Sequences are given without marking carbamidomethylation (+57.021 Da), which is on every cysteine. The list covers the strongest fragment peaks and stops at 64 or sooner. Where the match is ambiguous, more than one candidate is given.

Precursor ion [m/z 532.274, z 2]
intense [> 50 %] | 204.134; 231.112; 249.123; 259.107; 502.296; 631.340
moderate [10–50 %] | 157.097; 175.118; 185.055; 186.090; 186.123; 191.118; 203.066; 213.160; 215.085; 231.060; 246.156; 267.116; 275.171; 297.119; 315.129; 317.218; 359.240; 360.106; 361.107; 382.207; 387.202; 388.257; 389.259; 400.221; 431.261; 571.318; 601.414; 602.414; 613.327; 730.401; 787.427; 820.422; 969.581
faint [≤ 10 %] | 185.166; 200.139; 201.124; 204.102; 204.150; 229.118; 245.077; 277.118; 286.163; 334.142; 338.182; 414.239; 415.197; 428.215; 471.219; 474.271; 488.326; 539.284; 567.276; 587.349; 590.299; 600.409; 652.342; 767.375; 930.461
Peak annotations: 204.134 = y2 +GK, 317.218 = y3 +I, 431.261 = y4 +N, 502.296 = y5 +A, 631.340 = y6 +E, 730.401 = y7 +V, 787.427 = y8 +G, 277.118 = b2 +EF, 334.142 = b3 +G, 186.123 = y2-H2O, 613.327 = y6-H2O, 259.107 = b2-H2O, 415.197 = b4-H2O, 249.123 = a2, 297.119 = internal EAN-H2O, 315.129 = internal EAN, 428.215 = internal EANI
Suggested sequence: EFGVEANIGK (99%)
Modifications: none
Molecular formula: C47H74N12O16
Theoretical neutral mass: 1062.5346 Da
Cleavages seen: 7 of 9
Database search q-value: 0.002
Measured neutral mass: 1062.533 Da
Order not shown by the fragments: E1-F2, G9-K10

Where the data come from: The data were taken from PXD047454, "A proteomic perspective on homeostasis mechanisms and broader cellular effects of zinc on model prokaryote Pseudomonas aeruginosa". Origin (species): Pseudomonas aeruginosa PAO1. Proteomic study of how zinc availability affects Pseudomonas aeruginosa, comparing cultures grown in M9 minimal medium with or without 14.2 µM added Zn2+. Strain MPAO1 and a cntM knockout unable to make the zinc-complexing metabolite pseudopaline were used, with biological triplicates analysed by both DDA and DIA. Cell pellets lysed in HEPES/SDS, benzonase, DTT/iodoacetamide, magnetic bead (SP3-like) clean-up, trypsin digestion; C18 nanoLC 240-min gradient on Q Exactive, DDA top10 and DIA 24 m/z windows. Experimental condition: material: cells; medium: M9 minimal medium; time: 16 h (mid-log phase). The proteins underwent trypsin digestion. Acquisition instrument: Q Exactive.